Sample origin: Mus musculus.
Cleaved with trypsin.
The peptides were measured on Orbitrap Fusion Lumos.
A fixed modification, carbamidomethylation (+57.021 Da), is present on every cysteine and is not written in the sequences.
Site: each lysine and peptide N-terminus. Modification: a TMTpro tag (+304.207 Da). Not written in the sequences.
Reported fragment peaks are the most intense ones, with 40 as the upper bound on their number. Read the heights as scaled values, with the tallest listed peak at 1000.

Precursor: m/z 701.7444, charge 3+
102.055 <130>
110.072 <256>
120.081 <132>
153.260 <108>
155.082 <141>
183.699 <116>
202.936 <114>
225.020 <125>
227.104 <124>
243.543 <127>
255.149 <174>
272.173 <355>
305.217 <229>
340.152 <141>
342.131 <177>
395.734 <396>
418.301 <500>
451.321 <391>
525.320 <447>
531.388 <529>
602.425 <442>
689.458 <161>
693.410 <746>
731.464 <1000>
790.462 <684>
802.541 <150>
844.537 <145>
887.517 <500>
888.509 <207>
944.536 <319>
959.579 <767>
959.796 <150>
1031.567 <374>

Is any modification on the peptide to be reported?
No modifications to list.

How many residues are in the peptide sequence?
18 residues in total.

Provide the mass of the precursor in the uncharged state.
With 1.00728 as the proton mass, (m/z − 1.00728) × 3 = 2102.211 Da.

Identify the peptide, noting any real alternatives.
LLAELDLSGPPPAPGVPR
Estimated probability: 99%

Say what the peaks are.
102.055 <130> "immonium E"
110.072 <256> "none"
120.081 <132> "none"
153.260 <108> "none"
155.082 <141> "GP internal"
183.699 <116> "none"
202.936 <114> "none"
225.020 <125> "none"
227.104 <124> "none"
243.543 <127> "none"
255.149 <174> "y(2)-NH3"
272.173 <355> "y(2)"
305.217 <229> "whole tag"
340.152 <141> "none"
342.131 <177> "none"
395.734 <396> "y(8)^2+"
418.301 <500> "b(1)"
451.321 <391> "none"
525.320 <447> "y(5)"
531.388 <529> "b(2)"
602.425 <442> "b(3)"
689.458 <161> "none"
693.410 <746> "y(7)"
731.464 <1000> "b(4)"
790.462 <684> "y(8)"
802.541 <150> "none"
844.537 <145> "none"
887.517 <500> "y(9)"
888.509 <207> "none"
944.536 <319> "y(10)"
959.579 <767> "b(6)"
959.796 <150> "none"
1031.567 <374> "y(11)"

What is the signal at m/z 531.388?
m/z 531.388 = b(2); the first 2 residues (LL), charge 1+.

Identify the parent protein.
GTP-binding protein REM 2 (Rem2, Q8VEL9), residues 48 to 65.

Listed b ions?
b1, b2, b3, b4 and b6.

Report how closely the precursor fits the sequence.
From the calculated m/z, 701.7426, an error of +2.5 ppm follows.